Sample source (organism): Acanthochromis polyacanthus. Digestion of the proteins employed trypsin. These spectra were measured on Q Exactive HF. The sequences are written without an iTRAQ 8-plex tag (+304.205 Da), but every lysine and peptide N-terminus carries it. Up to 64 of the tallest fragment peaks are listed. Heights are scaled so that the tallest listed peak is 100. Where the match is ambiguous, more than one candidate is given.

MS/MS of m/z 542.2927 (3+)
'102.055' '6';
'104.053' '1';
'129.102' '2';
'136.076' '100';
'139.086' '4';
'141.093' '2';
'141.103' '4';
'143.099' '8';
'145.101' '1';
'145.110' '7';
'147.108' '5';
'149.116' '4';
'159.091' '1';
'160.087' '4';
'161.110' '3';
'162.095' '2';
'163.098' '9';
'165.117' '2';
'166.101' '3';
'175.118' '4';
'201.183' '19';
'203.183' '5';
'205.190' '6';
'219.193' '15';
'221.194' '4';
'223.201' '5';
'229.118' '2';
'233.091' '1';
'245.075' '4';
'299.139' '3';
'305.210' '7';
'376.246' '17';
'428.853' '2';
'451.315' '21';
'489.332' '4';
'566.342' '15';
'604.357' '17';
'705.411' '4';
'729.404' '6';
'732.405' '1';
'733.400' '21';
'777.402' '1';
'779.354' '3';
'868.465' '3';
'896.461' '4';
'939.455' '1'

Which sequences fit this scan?
ALDEYYDK, almost certain, 99%

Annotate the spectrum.
102.055 = imm(E); 136.076 = imm(Y); 229.118 = internal LD; 245.075 = internal DE; 305.210 = tag ion; 376.246 = b1; 451.315 = y1; 489.332 = b2; 566.342 = y2; 604.357 = b3; 729.404 = y3; 733.400 = b4; 868.465 = a5; 896.461 = b5

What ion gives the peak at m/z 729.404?
It is y3 at m/z 729.404: the last 3 residues (YDK), charge 1+.

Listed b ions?
b1, b2, b3, b4 and b5.

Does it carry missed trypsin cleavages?
No site was missed.